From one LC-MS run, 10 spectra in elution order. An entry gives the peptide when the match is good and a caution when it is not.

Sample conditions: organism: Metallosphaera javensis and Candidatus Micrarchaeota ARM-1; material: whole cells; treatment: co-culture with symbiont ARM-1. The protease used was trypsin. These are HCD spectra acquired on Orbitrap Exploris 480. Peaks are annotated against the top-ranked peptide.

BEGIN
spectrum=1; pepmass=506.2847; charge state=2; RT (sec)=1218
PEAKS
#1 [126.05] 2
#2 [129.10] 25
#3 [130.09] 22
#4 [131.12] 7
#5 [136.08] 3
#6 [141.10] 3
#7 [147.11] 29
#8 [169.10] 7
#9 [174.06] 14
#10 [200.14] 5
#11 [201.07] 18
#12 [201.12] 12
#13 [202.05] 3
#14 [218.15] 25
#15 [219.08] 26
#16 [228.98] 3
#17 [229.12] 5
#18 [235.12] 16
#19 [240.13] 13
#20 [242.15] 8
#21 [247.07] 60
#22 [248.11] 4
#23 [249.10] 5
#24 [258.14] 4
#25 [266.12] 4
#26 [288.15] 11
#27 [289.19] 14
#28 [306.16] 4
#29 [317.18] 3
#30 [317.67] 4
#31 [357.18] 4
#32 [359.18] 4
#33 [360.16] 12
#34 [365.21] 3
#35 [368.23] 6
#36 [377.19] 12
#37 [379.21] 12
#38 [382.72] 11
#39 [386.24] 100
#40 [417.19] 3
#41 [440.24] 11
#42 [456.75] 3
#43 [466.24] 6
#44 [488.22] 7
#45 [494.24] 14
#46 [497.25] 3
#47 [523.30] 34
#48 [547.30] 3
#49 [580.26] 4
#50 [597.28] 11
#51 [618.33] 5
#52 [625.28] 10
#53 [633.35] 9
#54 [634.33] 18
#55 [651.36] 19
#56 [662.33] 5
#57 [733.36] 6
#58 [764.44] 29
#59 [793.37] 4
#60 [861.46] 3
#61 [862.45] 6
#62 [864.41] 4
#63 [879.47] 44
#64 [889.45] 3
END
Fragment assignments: none
Possible identities: not identified
A peptide near this m/z would explain some peaks: MDLQHPAAK/2 at m/z 505.76, with y1 (147.11), y2 (218.15), b2 (247.07), y3 (289.19), b3 (360.16), y4 (386.24), b4 (488.22), y5 (523.30), b5 (625.28), y6 (651.36), y7 (764.44), b7 (793.37), b8 (864.41), y8 (879.47)

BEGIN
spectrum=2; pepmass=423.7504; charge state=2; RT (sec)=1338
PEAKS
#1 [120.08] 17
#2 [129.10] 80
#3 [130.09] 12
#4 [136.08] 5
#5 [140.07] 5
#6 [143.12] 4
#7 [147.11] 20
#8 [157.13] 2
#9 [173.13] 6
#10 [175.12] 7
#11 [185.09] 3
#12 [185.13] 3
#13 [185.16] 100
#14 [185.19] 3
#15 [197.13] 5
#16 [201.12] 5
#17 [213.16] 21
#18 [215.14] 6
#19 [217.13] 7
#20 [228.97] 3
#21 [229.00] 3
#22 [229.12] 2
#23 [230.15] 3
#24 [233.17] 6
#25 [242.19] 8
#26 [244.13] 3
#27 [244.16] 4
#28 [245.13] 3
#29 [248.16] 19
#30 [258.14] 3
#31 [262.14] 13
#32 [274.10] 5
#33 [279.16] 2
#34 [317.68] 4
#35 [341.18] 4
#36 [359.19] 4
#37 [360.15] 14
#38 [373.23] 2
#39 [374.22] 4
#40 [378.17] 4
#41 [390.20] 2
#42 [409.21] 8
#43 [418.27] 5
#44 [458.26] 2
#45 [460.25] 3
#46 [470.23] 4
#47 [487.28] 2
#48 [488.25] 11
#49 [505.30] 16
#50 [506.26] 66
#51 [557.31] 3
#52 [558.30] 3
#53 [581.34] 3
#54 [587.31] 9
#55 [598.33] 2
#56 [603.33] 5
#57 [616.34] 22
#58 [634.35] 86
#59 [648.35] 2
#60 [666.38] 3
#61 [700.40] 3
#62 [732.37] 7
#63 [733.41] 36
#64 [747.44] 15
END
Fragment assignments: y1-H2O (129.10), y1-NH3 (130.09), y1 (147.11), a2 (185.16), internal-LT-H2O (197.13), y4-NH3(2+) (201.12), b2 (213.16), internal-LT (215.14), internal-VE (229.12), y2-H2O (230.15), y2 (248.16), internal-SGL (258.14), internal-ESG (274.10), internal-SGLT (359.19), y4 (418.27), y5 (505.30), b6-H2O (581.34), y6-H2O (616.34), y6 (634.35), y7 (733.41)
Possible identities:
#1 IVESGLTK (probable)
Modifications: none; Precursor mass error: +0.5 ppm; Matched intensity: 61%; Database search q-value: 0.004; Residues the ladder does not order: G5-L6

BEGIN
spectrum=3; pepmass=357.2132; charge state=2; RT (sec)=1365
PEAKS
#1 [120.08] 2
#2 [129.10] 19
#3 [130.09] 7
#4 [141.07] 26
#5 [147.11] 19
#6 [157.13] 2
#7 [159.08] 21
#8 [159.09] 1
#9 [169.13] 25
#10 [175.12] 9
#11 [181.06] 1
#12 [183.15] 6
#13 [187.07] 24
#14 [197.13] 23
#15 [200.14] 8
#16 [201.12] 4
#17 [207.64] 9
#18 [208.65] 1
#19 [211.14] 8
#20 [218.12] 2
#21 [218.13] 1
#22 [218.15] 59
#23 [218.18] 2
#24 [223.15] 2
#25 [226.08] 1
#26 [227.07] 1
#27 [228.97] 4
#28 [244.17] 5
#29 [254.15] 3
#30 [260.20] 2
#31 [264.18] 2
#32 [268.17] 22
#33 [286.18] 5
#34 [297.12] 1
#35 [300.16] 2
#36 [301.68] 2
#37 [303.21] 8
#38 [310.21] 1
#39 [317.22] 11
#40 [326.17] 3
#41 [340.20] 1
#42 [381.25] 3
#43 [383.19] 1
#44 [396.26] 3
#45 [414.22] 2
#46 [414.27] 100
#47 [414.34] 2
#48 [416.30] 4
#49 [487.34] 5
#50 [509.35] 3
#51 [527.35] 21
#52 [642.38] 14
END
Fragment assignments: y1-H2O (129.10), y1-NH3 (130.09), y1 (147.11), a2 (159.08), internal-PV-CO (169.13), internal-IP-CO (183.15), b2 (187.07), internal-PV (197.13), y2-H2O (200.14), y2-NH3 (201.12), y4(2+) (207.64), internal-IP (211.14), y2 (218.15), y5(2+) (264.18), internal-PVA (268.17), b3 (300.16), internal-IPV (310.21), y3 (317.22), internal-DIP (326.17), internal-IPVA (381.25), y4-H2O (396.26), y4 (414.27), y5 (527.35), y6 (642.38)
Possible identities:
#1 ADIPVAK (probable)
Modifications: none; Precursor mass error: -0.1 ppm; Matched intensity: 81%; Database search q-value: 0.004; Residues the ladder does not order: none

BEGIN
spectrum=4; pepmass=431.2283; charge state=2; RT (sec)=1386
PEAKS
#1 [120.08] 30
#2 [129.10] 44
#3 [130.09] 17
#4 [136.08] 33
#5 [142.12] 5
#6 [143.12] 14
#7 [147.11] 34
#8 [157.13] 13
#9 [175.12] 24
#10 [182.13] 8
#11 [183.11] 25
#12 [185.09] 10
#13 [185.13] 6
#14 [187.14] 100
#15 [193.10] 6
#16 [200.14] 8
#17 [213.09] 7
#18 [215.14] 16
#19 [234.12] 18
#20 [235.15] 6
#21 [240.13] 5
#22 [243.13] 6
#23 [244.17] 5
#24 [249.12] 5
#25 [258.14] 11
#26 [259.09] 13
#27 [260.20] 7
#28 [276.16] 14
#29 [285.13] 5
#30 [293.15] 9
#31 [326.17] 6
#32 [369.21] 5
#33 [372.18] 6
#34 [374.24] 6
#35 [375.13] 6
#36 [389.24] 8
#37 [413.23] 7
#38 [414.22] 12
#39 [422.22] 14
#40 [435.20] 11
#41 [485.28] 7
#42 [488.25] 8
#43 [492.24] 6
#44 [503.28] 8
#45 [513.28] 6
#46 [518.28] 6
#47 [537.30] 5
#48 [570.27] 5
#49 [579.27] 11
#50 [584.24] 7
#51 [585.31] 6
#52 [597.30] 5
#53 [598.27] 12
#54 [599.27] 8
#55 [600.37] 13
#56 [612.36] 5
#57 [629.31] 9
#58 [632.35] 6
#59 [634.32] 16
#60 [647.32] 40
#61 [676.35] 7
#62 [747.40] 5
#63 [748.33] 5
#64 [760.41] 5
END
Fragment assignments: y1-H2O (129.10), y1-NH3 (130.09), y1 (147.11), a2 (200.14), y2 (260.20), y3 (374.24), precursor-H2O(2+) (422.22), y4-H2O (485.28), y4 (503.28), b5-H2O (584.24), y5 (634.32)
Possible identities:
#1 QVMENLK (probable)
Modifications: none; Precursor mass error: -0.6 ppm; Matched intensity: 21%; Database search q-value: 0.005; Residues the ladder does not order: Q1-V2

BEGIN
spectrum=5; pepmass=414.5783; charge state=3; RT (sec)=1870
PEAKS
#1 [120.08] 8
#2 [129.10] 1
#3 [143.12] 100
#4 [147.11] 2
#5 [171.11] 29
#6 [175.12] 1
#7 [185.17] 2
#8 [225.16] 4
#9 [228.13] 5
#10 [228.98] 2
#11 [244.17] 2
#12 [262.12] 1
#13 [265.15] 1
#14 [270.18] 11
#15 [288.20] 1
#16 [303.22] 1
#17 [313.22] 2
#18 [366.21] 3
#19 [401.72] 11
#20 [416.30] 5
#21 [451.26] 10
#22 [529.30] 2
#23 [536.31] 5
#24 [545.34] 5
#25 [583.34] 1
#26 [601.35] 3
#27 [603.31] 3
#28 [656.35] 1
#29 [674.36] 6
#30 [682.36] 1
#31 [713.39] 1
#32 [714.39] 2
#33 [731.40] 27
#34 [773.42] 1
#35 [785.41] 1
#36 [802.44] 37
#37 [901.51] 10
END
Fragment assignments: y1 (175.12), b2 (228.13), y2 (288.20), a3 (313.22), y3 (416.30), y7(2+) (451.26), y4 (545.34), y7 (901.51)
Possible identities:
#1 QVLQEVEKLR (probable)
Modifications: none; Precursor mass error: -0.7 ppm; Matched intensity: 12%; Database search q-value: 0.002; Residues the ladder does not order: Q1-V2, Q4-V6

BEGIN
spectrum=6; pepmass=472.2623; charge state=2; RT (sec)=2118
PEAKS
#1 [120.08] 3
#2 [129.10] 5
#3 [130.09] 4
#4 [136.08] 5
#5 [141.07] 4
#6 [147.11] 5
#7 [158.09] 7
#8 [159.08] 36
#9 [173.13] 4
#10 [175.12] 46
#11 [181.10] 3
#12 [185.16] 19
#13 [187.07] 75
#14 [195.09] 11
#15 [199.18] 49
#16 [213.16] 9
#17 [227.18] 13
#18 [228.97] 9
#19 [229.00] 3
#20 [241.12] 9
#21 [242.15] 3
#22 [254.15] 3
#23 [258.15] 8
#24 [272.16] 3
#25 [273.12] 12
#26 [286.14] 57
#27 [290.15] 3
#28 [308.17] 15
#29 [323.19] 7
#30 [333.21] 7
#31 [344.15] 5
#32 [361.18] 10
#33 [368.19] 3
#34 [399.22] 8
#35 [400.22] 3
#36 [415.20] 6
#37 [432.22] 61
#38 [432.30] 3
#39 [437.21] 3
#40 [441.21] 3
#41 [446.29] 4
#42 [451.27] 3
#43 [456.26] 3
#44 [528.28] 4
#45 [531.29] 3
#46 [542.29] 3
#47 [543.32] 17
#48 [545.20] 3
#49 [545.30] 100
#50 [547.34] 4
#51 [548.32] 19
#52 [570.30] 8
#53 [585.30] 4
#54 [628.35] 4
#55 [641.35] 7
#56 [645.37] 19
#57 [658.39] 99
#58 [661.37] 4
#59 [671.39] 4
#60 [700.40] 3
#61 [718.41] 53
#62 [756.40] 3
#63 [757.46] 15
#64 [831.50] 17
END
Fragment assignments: y1-NH3 (158.09), a2 (159.08), y1 (175.12), internal-VI-CO (185.16), b2 (187.07), internal-IL-CO (199.18), internal-VI (213.16), internal-IL (227.18), a3 (258.15), y2-NH3 (273.12), b3 (286.14), y2 (290.15), y3-NH3 (344.15), y3 (361.18), b4 (399.22), y4-NH3 (415.20), y4 (432.22), y5-NH3 (528.28), y5 (545.30), y6 (658.39), y7 (757.46)
Possible identities:
#1 DAVILAADR (secure)
Modifications: none; Precursor mass error: -3.6 ppm; Matched intensity: 68%; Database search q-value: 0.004; Residues the ladder does not order: D1-A2

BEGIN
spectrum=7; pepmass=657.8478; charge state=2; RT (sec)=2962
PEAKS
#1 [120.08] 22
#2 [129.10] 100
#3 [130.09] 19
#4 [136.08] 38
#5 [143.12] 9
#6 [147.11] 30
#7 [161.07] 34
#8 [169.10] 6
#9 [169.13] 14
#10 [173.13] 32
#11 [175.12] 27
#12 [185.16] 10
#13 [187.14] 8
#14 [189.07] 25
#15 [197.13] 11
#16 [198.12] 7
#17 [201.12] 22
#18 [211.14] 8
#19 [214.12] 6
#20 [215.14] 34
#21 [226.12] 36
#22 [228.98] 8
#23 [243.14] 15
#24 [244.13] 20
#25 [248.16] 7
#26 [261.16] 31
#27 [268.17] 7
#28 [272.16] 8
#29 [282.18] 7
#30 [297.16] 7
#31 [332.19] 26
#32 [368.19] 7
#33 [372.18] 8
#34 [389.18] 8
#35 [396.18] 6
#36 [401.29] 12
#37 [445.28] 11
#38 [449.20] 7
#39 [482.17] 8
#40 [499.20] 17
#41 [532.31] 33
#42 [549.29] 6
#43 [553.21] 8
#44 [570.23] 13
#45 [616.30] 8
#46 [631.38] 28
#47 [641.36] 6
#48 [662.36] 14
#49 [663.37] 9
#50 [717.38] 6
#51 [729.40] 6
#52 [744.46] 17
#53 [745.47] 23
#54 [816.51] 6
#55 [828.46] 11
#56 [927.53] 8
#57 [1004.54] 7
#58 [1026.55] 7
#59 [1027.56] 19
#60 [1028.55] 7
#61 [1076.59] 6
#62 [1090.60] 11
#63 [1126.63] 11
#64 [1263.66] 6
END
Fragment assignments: none
Possible identities: not identified

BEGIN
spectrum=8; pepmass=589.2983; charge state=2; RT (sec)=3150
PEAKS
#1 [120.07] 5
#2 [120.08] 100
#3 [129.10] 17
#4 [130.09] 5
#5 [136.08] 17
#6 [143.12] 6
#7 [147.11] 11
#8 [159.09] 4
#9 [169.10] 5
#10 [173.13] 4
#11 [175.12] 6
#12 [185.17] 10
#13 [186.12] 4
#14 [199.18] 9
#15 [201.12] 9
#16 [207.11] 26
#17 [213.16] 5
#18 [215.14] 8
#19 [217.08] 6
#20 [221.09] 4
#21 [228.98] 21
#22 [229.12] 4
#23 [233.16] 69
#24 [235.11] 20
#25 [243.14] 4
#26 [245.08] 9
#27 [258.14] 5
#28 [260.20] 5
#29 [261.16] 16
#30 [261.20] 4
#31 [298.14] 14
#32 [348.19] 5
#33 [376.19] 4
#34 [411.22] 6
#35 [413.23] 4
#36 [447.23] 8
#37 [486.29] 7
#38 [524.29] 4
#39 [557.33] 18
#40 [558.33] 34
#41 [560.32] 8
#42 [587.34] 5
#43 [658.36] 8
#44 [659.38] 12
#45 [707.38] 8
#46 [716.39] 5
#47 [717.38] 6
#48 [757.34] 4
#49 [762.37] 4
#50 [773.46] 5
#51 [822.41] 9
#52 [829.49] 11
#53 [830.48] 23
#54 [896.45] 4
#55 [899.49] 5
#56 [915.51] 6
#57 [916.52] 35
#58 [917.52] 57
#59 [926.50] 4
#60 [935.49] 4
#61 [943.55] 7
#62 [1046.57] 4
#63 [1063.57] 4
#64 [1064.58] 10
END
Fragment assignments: none
Possible identities: unidentified

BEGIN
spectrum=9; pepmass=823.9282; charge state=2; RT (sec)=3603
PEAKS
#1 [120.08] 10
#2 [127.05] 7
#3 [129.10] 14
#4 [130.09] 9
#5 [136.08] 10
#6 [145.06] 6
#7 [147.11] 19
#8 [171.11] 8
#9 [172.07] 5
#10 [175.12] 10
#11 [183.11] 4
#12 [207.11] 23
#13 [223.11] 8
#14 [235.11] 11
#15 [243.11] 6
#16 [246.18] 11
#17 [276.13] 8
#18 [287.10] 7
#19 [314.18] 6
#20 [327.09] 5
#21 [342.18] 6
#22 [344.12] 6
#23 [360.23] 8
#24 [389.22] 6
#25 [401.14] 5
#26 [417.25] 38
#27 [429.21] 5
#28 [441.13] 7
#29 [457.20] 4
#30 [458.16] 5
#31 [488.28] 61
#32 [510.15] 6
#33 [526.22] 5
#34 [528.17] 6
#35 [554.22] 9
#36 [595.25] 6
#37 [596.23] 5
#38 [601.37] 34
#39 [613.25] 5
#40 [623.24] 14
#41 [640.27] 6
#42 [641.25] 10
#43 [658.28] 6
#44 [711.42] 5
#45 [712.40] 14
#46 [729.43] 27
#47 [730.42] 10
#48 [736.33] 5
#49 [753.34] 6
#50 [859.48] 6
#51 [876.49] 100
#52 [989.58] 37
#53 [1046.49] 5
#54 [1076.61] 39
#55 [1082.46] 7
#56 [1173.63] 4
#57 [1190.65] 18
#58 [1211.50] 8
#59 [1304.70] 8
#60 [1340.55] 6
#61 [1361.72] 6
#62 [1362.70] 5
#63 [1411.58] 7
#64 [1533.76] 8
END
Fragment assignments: none
Possible identities: unknown

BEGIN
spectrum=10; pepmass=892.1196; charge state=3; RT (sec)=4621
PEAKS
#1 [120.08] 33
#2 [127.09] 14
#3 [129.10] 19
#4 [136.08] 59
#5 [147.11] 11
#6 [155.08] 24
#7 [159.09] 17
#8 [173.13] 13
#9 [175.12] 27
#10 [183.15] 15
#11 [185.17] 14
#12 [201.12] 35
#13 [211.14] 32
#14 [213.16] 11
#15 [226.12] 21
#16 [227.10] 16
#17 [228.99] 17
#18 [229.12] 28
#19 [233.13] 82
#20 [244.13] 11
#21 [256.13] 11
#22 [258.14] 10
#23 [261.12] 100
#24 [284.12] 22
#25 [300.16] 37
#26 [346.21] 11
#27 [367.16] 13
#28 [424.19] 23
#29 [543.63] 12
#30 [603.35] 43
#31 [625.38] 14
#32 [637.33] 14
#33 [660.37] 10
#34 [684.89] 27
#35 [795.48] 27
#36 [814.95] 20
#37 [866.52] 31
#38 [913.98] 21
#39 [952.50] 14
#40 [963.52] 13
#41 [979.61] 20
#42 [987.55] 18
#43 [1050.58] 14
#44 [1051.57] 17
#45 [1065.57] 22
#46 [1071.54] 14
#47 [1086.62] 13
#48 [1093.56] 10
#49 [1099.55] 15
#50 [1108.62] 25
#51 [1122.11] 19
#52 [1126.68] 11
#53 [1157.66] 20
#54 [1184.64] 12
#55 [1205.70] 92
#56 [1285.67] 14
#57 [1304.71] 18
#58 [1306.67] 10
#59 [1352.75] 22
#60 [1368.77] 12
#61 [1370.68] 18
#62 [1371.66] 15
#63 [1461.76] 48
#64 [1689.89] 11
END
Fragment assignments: imm(F) (120.08), imm(Y) (136.08), imm(W) (159.09), y1 (175.12), b3-H2O (226.12), b3 (244.13), y5 (660.37), y8 (987.55), y9 (1086.62), y10 (1157.66), y11 (1304.71)
Possible identities:
#1 VSGLSVDFYSEWFAVDLVLDEKR (probable)
Modifications: none; Precursor mass error: +1.6 ppm; Matched intensity: 17%; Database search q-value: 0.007; Residues the ladder does not order: V1-G3, L4-W12, D16-V18, L19-K22